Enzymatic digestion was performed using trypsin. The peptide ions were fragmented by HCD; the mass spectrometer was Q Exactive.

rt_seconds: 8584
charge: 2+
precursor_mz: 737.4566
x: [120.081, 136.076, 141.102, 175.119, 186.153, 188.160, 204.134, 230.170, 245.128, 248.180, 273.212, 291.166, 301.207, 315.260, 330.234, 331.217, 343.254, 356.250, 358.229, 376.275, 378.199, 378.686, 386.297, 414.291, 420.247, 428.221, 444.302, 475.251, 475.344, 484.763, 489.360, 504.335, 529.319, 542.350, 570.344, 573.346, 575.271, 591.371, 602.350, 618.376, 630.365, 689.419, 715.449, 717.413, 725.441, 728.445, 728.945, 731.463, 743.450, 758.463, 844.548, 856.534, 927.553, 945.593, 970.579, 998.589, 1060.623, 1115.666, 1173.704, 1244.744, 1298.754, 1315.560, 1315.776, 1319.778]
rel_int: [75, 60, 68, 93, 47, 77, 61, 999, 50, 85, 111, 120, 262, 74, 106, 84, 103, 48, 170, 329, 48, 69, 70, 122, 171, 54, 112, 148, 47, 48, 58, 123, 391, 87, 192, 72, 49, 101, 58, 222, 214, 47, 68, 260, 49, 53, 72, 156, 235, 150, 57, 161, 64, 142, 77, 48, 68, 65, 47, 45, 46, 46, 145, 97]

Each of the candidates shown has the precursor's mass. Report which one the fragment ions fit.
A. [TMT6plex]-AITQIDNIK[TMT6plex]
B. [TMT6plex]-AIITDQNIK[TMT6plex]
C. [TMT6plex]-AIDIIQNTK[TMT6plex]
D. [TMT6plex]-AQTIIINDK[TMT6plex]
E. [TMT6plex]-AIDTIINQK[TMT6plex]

It is E, [TMT6plex]-AIDTIINQK[TMT6plex]. The b and y ions that match come to 6 for A, 8 for B, 8 for C, 3 for D and 15 for E.

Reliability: 99%
Matched peaks:
tag ion 230.170
a1 273.212
b1 301.207
y1 376.275
a2 386.297
b2 414.291
y2 504.335
b3 529.319
y3 618.376
b4 630.365
b5-18 725.441
parent-18(2+) 728.445
parent-17(2+) 728.945
y4 731.463
b5 743.450
y5 844.548
b6 856.534
y6 945.593
b7 970.579
y7 1060.623
y8 1173.704